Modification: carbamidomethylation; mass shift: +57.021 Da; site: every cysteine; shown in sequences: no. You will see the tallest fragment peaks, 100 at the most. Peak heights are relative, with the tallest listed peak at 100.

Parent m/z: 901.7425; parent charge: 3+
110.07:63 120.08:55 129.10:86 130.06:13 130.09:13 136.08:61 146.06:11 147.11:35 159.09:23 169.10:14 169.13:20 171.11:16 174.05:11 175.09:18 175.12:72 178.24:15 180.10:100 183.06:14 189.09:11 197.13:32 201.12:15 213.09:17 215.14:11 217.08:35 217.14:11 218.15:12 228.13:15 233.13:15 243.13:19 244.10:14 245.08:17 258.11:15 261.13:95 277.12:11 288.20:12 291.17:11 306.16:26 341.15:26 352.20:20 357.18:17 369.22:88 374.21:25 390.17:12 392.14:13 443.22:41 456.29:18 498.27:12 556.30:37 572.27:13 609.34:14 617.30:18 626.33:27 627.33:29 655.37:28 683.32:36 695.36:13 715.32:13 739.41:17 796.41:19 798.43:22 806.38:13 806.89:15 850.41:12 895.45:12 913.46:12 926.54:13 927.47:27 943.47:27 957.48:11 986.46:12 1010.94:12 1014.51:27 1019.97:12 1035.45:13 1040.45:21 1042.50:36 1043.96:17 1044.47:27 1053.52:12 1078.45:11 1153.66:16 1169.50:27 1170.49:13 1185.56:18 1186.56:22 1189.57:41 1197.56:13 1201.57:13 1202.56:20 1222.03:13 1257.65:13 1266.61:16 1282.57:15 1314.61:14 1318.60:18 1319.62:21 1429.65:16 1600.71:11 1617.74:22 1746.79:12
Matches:
1. IM(ox)LENPDQEGNQEFDEE(me)VLHMR: 80%
Interpreted peaks:
  175.12 y1
  306.16 y2
  443.22 y3
  556.30 y4
  655.37 y5
  798.43 y6
  927.47 y7
  1042.50 y8
  1189.57 y9
  1318.60 y10
  1617.74 y13
  1746.79 y14
  1043.96 y17^2
  1222.03 y20^2
  261.13 b2
  374.21 b3
  617.30 b5
  1429.65 y11-NH3
  715.32 y11-NH3^2
  1600.71 y13-NH3
  1035.45 y17-NH3^2
  197.13 b2-CH4SO
  233.13 a2
  341.15 internal-ENP
  357.18 internal-LEN
  390.17 internal-M(ox)LE
  392.14 internal-EFD
  110.07 imm(H)
  120.08 imm(F)
  1044.47 y17^2 M+1

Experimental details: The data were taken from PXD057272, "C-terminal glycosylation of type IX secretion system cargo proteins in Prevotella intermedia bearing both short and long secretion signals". Origin (species): Prevotella intermedia ATCC 25611 = DSM 20706. Conditions of this sample: strain: ATCC 25611; medium: brain-heart infusion and tryptic soy broth with hemin, vitamin K and cysteine; time: 24 h growth. Proteins were subjected to digestion with trypsin. Instrument: Orbitrap Fusion Lumos.